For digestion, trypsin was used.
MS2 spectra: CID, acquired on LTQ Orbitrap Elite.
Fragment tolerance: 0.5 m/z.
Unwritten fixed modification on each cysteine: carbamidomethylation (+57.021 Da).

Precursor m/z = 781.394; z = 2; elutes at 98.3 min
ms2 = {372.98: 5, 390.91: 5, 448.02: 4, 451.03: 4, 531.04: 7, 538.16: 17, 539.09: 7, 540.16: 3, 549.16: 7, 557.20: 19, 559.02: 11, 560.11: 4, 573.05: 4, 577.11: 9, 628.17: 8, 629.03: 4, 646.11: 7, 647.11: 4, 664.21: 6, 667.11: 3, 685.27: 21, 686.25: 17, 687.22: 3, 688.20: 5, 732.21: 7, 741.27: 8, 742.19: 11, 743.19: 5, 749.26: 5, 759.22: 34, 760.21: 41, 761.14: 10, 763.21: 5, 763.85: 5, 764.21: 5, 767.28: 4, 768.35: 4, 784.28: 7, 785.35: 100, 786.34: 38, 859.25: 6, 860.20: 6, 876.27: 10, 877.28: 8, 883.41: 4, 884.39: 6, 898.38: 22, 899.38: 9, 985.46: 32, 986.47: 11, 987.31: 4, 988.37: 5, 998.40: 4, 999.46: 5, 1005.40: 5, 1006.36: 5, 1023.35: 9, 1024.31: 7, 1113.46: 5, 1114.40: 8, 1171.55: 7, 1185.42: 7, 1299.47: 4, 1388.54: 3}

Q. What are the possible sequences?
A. EFNWSLPMPTIAR [high]

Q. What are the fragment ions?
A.
372.98: b3-H2O+
390.91: b3+
549.16: a4+
557.20: y5+
559.02: b4-H2O+
577.11: b4+
646.11: b5-H2O+
664.21: b5+
688.20: y6+
749.26: a6+
759.22: b6-H2O+
760.21: b6-NH3+
761.14: b6-NH3+ iso1
767.28: y7-H2O+
785.35: y7+
786.34: y7+ iso1
898.38: y8+
899.38: y8+ iso1
985.46: y9+
986.47: y9+ iso1
988.37: b8-NH3+
1005.40: b8+
1171.55: y10+
1185.42: b10-H2O+
1299.47: b11-NH3+

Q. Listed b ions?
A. b3, b4, b5 and b8.